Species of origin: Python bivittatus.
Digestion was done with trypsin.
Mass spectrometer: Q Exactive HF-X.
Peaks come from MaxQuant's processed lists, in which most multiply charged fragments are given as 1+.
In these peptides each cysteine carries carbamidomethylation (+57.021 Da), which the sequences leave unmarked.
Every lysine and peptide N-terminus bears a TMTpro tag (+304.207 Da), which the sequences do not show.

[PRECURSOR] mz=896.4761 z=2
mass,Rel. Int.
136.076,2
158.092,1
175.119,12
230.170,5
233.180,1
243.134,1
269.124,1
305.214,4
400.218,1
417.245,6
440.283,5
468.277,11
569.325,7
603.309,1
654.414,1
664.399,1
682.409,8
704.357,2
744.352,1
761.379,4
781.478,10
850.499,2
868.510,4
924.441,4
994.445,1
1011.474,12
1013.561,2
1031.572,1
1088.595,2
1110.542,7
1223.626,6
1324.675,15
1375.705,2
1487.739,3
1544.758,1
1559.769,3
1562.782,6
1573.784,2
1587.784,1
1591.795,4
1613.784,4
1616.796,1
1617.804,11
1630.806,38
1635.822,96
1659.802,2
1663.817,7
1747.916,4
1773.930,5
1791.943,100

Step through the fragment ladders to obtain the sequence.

Precursor at m/z 896.4761 and 2+, hence neutral mass 1790.938 Da.

y series, read from the C-terminus, beginning at water plus a proton (19.018):
y1 175.119: +156.101 = R
y3 417.245: +242.126 = a gap that could be E + L/I
y 603.309: +186.064 = a gap that could be W, or A + D, or E + G
y 704.357: +101.048 = T
y 761.379: +57.022 = G
y 924.441: +163.062 = Y
y 1011.474: +87.033 = S
y 1110.542: +99.068 = V
y 1223.626: +113.084 = L/I
y 1324.675: +101.049 = T
What remains between the final y ion and the whole peptide (MH+)? 467.27 = Y with the terminal +304.21

The b-ion series, read from the N-terminus, with a start of 1.007 (one proton):
b1 468.277: +467.270 = Y with the terminal +304.21
b2 569.325: +101.048 = T
b3 682.409: +113.084 = L/I
b4 781.478: +99.069 = V
b5 868.510: +87.032 = S
b6 1031.572: +163.062 = Y
b7 1088.595: +57.023 = G
b 1375.705: +287.110 = a gap that could be T + W
The last b ion falls 398.23 short of MH+ minus water, which corresponds to an open gap

These singly charged ions give only part of the sequence: YTLVSYGT[186.064][242.126]R. Read L as L or I.

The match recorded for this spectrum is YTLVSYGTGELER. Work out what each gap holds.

The gap of 186.064 is GE, calculated 186.064.
The gap of 242.126 is LE, calculated 242.127.
The peptide's calculated mass is 1790.938 Da.

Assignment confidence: secure, 99%
Peak assignments: precursor 1791.943, y12 1324.675, y9 1011.474, y1 175.119, b1 468.277, b4 781.478, b3 682.409, y10 1110.542, b2 569.325, y11 1223.626, y3 417.245, a1 440.283, b5 868.510, y8 924.441, y7 761.379, whole tag 305.214, b10 1375.705, b5-H2O 850.499, b6-H2O 1013.561, Imm-Y 136.076, y6 704.357, b7 1088.595, b3-H2O 664.399, a3 654.414, y5 603.309, b6 1031.572, y3-NH3 400.218, y7-NH3 744.352, y9-NH3 994.445, y1-NH3 158.092